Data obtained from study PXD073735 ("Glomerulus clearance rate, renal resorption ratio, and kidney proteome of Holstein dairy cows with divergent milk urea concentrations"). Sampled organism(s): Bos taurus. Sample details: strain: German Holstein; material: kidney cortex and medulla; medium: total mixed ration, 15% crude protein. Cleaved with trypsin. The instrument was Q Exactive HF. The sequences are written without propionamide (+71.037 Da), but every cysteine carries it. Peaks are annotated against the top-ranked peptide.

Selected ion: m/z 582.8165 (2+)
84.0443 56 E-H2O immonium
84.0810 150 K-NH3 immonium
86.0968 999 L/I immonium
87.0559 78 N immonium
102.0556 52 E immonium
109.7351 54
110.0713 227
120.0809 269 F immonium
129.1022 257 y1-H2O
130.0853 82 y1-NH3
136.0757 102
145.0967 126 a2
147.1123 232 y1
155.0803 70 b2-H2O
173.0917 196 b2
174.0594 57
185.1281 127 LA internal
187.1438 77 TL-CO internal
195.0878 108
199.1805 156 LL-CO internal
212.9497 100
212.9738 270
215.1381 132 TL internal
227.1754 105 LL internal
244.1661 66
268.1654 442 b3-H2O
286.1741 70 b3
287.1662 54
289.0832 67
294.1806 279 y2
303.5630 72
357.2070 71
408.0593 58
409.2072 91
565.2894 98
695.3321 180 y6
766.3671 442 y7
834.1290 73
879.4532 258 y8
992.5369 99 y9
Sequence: ATLLASNEAFK, 99%
Modifications: none
Explained intensity: 76%
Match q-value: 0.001
From protein: B-cell receptor-associated protein (BCAP31, Q5E9F1)
Taxon: Bos taurus
Neutral mass: 1163.618 Da
Cleavage: one end was not made by the enzyme